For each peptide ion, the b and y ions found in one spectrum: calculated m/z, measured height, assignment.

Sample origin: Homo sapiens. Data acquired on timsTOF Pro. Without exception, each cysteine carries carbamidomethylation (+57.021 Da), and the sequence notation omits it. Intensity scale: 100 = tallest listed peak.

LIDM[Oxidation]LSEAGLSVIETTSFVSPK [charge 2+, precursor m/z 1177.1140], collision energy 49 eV
430.266 50 = y(4)
577.334 87 = y(5)
602.322 77 = b(5)
689.354 70 = b(6)
818.396 12 = b(7)
889.434 45 = b(8)
946.455 73 = b(9)
995.504 69 = y(9)
1059.539 64 = b(10)
1108.589 100 = y(10)
1535.832 48 = y(15)

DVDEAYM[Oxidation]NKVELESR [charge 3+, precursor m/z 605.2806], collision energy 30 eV
215.103 81 = b(2)
366.698 88 = y(6)^2+
504.278 45 = y(4)
561.285 100 = y(9)^2+
633.320 62 = y(5)
642.816 71 = y(10)^2+
678.335 98 = y(11)^2+
732.389 53 = y(6)
742.856 73 = y(12)^2+
800.370 52 = y(13)^2+
860.484 45 = y(7)
974.527 74 = y(8)

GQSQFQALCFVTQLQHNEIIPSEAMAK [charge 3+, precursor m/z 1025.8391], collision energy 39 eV
401.178 33 = b(4)
549.270 71 = y(5)
670.337 39 = y(12)^2+
676.305 31 = b(6)
733.355 41 = y(7)
747.342 34 = b(7)
854.938 29 = y(15)^2+
860.426 18 = b(8)
905.462 40 = y(16)^2+
959.523 9 = y(9)
994.476 100 = b(17)^2+
1020.457 27 = b(9)
1108.546 57 = y(19)^2+
1172.081 37 = b(20)^2+
1200.606 39 = y(21)^2+
1220.608 55 = b(21)^2+
1339.667 37 = y(12)
1445.715 17 = y(25)^2+
1495.700 27 = b(13)

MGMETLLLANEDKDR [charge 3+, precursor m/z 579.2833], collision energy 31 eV
418.241 82 = y(3)
424.199 73 = y(7)^2+
480.741 100 = y(8)^2+
533.268 40 = y(4)
537.283 56 = y(9)^2+
550.200 38 = b(5)
662.310 51 = y(5)
708.870 71 = y(12)^2+
774.390 71 = y(13)^2+
776.353 36 = y(6)
776.368 57 = b(7)
802.901 29 = y(14)^2+
847.390 73 = y(7)
960.474 68 = y(8)
960.489 60 = b(9)
1073.559 37 = y(9)
1074.532 43 = b(10)
1186.643 5 = y(10)
1287.690 39 = y(11)

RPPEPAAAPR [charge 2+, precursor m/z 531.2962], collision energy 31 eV
351.214 45 = b(3)
414.246 60 = y(4)
480.257 47 = b(4)
582.336 48 = y(6)
648.346 53 = b(6)
711.378 60 = y(7)
719.383 63 = b(7)
790.421 67 = b(8)
808.431 50 = y(8)
887.473 30 = b(9)
905.484 100 = y(9)

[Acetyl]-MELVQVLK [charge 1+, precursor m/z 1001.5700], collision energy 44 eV
303.101 100 = b(2)
416.185 65 = b(3)
515.253 90 = b(4)
586.392 76 = y(5)
643.312 62 = b(5)
699.476 84 = y(6)
742.380 50 = b(6)
855.464 24 = b(7)

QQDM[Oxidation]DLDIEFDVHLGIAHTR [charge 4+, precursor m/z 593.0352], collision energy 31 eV
372.151 37 = b(3)
413.226 27 = y(3)
452.759 100 = y(8)^2+
633.341 35 = y(11)^2+
634.214 49 = b(5)
654.368 39 = y(6)
697.862 48 = y(12)^2+
754.404 49 = y(13)^2+
767.452 77 = y(7)
811.918 39 = y(14)^2+
862.325 30 = b(7)
904.511 33 = y(8)
975.409 11 = b(8)

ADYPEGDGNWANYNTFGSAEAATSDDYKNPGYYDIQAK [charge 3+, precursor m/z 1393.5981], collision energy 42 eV
447.187 74 = b(4)
574.320 55 = y(5)
576.230 100 = b(5)
748.278 76 = b(7)
888.907 91 = y(15)^2+
1010.468 45 = y(18)^2+
1054.520 10 = y(9)
1105.422 80 = b(10)
1154.024 59 = y(21)^2+
1502.168 63 = y(27)^2+
1630.726 80 = y(29)^2+

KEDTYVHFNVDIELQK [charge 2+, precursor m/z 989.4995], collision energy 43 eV
630.382 91 = y(5)
736.351 84 = b(6)
958.520 67 = y(8)
1020.479 84 = b(8)
1105.589 100 = y(9)
1348.617 73 = b(11)
1590.743 64 = b(13)

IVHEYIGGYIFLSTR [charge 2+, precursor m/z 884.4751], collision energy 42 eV
350.219 57 = b(3)
476.283 49 = y(4)
479.261 83 = b(4)
642.325 44 = b(5)
755.409 100 = b(6)
899.499 67 = y(7)
1013.541 73 = y(9)
1126.625 38 = y(10)
1418.731 43 = y(12)

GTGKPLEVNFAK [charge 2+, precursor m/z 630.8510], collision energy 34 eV
344.193 50 = b(4)
365.218 66 = y(3)
441.246 75 = b(5)
479.261 40 = y(4)
578.330 20 = y(5)
707.372 34 = y(6)
782.441 39 = b(8)
820.456 38 = y(7)
896.484 51 = b(9)
917.509 100 = y(8)
1102.625 15 = y(10)

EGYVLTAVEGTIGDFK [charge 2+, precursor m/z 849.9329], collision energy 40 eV
294.181 15 = y(2)
350.135 61 = b(3)
449.203 19 = b(4)
466.230 40 = y(4)
562.287 49 = b(5)
579.314 13 = y(5)
663.335 34 = b(6)
680.361 19 = y(6)
734.372 26 = b(7)
737.383 62 = y(7)
833.440 18 = b(8)
866.425 100 = y(8)
962.483 25 = b(9)
965.494 62 = y(9)
1019.504 20 = b(10)
1036.531 63 = y(10)
1120.552 17 = b(11)
1137.579 38 = y(11)
1233.636 8 = b(12)
1250.663 29 = y(12)
1349.731 26 = y(13)